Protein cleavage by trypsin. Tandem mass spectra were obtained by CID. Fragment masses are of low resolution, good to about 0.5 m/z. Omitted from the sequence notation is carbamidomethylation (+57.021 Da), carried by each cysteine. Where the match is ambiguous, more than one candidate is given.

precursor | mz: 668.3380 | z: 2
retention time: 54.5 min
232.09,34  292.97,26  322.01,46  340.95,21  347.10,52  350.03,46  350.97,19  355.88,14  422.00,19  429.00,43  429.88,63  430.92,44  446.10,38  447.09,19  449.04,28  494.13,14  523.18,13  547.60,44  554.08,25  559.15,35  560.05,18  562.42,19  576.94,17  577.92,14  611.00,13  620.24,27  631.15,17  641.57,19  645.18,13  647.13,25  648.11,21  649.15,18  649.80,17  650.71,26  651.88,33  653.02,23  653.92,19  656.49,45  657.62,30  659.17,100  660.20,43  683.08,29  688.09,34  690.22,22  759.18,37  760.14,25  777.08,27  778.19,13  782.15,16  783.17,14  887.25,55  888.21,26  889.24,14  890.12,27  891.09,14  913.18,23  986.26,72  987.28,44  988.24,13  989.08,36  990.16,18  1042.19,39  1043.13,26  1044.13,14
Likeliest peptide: WYVQAELVN(+0.98)GR, 98%
PTMs: deamidation on N9
Molecular formula: C61H90N16O18
Calculated mass: 1334.6619 Da
Bonds covered: 8 of 10
Measured neutral mass: 1334.661 Da
Annotation: precursor-H2O++ at 659.17; y(9) at 986.26; y(8) at 887.25; y(3) at 347.10; a(2) at 322.01; b(2) at 350.03; y(9) 13C at 987.28; y(4) at 446.10; y(7) at 759.18; y(5) at 559.15; y(2) at 232.09; y(6) at 688.09; b(3) at 449.04; b(7) at 890.12; b(6) at 777.08; y(8) 13C at 888.21; b(4) at 576.94; b(5)-NH3 at 631.15; b(7) 13C at 891.09; b(6) 13C at 778.19